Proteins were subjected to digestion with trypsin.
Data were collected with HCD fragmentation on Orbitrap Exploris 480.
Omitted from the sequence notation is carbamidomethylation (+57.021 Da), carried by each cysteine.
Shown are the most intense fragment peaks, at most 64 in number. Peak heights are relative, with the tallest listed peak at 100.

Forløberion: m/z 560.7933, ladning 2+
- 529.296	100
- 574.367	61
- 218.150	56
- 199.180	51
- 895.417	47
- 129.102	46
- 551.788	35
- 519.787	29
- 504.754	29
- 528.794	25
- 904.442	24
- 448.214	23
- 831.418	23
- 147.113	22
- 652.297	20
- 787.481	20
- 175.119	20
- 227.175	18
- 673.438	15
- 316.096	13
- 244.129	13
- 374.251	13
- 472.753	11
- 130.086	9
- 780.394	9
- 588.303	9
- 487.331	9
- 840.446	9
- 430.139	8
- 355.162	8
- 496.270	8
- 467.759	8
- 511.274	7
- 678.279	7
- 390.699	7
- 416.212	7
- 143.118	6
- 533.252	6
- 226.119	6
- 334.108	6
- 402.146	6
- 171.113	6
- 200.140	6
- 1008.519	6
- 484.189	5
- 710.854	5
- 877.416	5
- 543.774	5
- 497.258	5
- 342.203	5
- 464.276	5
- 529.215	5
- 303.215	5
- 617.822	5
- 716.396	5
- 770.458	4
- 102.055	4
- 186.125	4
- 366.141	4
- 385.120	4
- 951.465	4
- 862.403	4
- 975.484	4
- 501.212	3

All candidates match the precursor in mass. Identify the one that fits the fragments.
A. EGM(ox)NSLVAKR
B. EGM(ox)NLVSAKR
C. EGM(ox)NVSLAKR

It's C: EGM(ox)NVSLAKR. b and y ions matched in the spectrum: 8 for A, 8 for B and 10 for C.

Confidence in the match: secure
Fragment matches:
175.119,y1
303.215,y2
374.251,y3
487.331,y4
574.367,y5
673.438,y6
787.481,y7
467.759,y8(2+)
496.270,y9(2+)
334.108,b3
770.458,y7-17
464.276,y9-64(2+)
316.096,b3-18
430.139,b4-18
529.215,b5-18
102.055,a1
528.794,precursor-64(2+)
551.788,precursor-18(2+)
Likely interfering peptide: LLDKTM(ox)ADAK (2+), giving y1 147.113, y2 218.150, b2 227.175, b3 342.203, y6 652.297, y7 780.394, y8 895.417, b8 904.442, b9 975.484